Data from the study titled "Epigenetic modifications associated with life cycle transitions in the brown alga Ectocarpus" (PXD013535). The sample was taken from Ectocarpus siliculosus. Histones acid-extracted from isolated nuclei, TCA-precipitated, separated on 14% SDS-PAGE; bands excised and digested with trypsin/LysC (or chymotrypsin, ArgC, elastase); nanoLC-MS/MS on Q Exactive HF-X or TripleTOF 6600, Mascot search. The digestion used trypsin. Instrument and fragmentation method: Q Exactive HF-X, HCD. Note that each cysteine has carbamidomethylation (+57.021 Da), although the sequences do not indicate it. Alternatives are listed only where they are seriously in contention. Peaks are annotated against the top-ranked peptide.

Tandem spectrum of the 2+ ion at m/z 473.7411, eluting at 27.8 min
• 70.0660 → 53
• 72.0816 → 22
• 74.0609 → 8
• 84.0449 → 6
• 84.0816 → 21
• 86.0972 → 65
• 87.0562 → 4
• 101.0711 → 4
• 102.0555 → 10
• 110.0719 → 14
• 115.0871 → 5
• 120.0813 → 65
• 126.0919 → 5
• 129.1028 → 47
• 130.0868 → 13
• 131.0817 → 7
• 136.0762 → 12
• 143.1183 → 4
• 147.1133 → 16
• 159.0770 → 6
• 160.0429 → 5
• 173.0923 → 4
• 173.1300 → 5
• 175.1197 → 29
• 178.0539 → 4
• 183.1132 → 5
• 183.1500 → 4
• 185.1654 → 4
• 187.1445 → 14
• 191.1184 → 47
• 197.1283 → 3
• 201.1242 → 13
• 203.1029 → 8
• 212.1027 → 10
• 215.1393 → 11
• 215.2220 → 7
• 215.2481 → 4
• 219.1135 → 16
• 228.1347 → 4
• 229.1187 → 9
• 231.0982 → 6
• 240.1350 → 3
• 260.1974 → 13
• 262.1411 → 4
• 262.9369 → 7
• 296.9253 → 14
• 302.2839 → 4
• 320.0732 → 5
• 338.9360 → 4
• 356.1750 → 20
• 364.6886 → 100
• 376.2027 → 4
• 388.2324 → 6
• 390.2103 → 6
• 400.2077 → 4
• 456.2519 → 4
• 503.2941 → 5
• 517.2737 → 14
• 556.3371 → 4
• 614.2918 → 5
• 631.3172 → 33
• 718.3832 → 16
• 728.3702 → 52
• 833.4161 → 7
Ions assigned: 175.1197 (y1 +R), 388.2324 (y3 +NV), 517.2737 (y4 +E), 631.3172 (y5 +N), 728.3702 (y6 +P), 364.6886 (y6²⁺), 400.2077 (y7²⁺ +A), 219.1135 (b2 +FA), 614.2918 (y5-NH3), 356.1750 (y6-NH3²⁺), 191.1184 (a2), 212.1027 (PN internal), 70.0660 (Imm-P), 72.0816 (Imm-V), 84.0449 (Imm-E-H2O), 87.0562 (Imm-N), 102.0555 (Imm-E), 120.0813 (Imm-F)
Best candidate: FAPNENVR
Est. probability: 0.99
Mods: none | Molecular formula: C41H63N13O13 | Monoisotopic mass: 945.4668 Da | Precursor mass error: +0.9 ppm | Backbone bonds with an ion: 6 of 7 | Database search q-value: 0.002 | Species: Ectocarpus siliculosus | Peptide ends: one end was not made by the enzyme